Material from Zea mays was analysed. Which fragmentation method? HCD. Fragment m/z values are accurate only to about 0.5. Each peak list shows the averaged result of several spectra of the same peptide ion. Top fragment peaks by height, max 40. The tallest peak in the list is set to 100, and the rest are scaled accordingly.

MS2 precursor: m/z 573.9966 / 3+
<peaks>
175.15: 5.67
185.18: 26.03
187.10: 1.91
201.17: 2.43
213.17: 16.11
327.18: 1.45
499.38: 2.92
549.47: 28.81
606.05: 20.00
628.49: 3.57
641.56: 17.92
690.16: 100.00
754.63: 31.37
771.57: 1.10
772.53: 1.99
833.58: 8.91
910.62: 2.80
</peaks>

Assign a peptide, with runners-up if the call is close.
VLEPALGLLGEERPAR
Match confidence: 0.99

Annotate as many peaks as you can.
y13++ 690.16, y14++ 754.63, y10++ 549.47, a2 185.18, y11++ 606.05, y12++ 641.56, b2 213.17, y1 175.15, y5 628.49, y4 499.38, y8-NH3 910.62

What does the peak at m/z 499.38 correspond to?
m/z 499.38 is due to y4, that is, the last 4 residues (RPAR), charge 1+.